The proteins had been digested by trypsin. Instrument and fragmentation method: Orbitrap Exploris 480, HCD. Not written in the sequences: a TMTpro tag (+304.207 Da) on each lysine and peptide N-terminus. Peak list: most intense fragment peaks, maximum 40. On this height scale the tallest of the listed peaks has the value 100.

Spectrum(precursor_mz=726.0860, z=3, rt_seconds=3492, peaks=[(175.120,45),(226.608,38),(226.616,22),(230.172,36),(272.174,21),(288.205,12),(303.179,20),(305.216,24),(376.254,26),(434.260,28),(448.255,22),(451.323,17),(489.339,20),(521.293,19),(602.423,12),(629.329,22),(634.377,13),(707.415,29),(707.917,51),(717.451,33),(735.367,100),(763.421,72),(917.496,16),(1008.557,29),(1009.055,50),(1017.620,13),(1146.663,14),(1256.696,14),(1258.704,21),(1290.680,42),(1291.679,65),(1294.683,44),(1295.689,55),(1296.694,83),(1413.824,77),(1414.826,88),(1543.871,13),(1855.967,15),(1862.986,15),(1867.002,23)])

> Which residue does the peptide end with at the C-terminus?
Arginine (R)

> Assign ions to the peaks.
175.12: y1 | 272.17: y2 | 1017.62: y6 | 1146.66: y7 | 1413.82: y10 | 707.42: y10^2+ | 434.26: b1 | 521.29: b2 | 634.38: b3 | 763.42: b4 | 917.50: b6 | 305.22: tag ion | 1414.83: y10 isotope

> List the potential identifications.
1) ESLEPGLEQGQKPR - confident

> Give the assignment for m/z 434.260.
What appears at m/z 434.260 is b1, namely the first residue (E), charge 1+.

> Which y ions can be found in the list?
y1, y2, y6, y7 and y10.

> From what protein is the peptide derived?
Vascular endothelial growth factor receptor 1 (Flt1, P35969), residues 944 to 957.